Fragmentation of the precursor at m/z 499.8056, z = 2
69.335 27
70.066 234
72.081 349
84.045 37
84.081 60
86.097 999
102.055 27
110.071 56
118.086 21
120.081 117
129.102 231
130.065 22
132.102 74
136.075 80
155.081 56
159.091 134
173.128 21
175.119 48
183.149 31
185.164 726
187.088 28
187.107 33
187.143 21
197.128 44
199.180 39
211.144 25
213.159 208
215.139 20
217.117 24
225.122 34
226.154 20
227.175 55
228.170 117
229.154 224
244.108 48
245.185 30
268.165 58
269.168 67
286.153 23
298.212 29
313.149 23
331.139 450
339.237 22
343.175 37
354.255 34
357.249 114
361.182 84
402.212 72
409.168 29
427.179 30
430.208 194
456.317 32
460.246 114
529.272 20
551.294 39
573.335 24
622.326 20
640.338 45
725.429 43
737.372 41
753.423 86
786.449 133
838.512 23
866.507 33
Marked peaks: 132.10 (y1), 229.15 (y2), 357.25 (y3), 456.32 (y4), 786.45 (y7), 213.16 (b2), 211.14 (y2-H2O), 339.24 (y3-H2O), 753.42 (b7-NH3), 185.16 (a2), 187.11 (VS internal), 226.15 (KP internal), 228.17 (VK internal), 244.11 (GW internal), 286.15 (WV internal), 331.14 (SGW internal), 343.18 (GWV internal), 430.21 (VSGW internal), 70.07 (imm(P)), 72.08 (imm(V)), 84.08 (imm(K-NH3)), 86.10 (imm(L/I)), 159.09 (imm(W))
Proposed peptide: LVSGWVKPI (0.98)
PTMs: none; Formula: C49H79N11O11; Calculated monoisotopic mass: 997.5961 Da; Precursor mass error: +0.6 ppm; Share of listed intensity explained: 70%; Cleavages seen: 5 of 8; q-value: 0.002; Species: Homo sapiens; Observed mass: 997.597 Da; Specificity: one end was not made by the enzyme; Residues whose order the peaks leave open: L1-V2, S3-W5

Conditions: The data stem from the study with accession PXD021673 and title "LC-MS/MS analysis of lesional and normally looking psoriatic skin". The sample derives from Homo sapiens. Experimental condition: material: healthy skin; clinical group: healthy volunteer. enzyme=trypsin. For these measurements the instrument was Q Exactive and fragmentation was done by HCD.